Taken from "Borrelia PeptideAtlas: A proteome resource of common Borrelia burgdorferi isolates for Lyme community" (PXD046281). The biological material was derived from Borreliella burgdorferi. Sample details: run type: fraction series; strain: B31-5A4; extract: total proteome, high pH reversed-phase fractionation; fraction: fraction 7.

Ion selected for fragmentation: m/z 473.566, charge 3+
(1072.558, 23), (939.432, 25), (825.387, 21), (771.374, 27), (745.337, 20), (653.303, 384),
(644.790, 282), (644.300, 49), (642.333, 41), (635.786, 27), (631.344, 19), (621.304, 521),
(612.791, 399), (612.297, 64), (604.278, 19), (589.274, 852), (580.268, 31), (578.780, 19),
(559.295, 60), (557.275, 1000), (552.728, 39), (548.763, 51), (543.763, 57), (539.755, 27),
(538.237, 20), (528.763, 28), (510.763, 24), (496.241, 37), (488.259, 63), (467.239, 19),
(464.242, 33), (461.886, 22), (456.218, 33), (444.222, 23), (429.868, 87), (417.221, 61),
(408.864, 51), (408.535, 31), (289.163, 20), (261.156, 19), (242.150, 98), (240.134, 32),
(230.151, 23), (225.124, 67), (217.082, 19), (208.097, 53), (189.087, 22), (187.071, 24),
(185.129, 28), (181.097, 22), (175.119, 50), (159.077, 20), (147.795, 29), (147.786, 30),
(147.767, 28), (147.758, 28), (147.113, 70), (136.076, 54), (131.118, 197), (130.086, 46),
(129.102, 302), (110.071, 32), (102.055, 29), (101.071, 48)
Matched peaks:
- 101.071: Q immonium
- 102.055: E immonium
- 159.077: int. GE-CO
- 175.119: y1
- 187.071: int. GE
- 225.124: b2-NH3
- 242.150: b2
- 289.163: y2
- 417.221: y3
- 464.242: y8-CH4SO++
- 488.259: y4
- 496.241: y8++
- 557.275: y10-CH4SO++
- 559.295: y5
- 580.268: y10-H2O++
- 589.274: y10++
- 621.304: y11-CH4SO++
- 642.333: y6-CH4SO
- 644.300: y11-H2O++
- 644.790: y11-NH3++
- 653.303: y11++
- 771.374: y7-CH4SO
Likeliest peptide: LQGEREM[+15.9949]AAQNR (99%)
Matched intensity: 64%
Observed mass: 1417.676 Da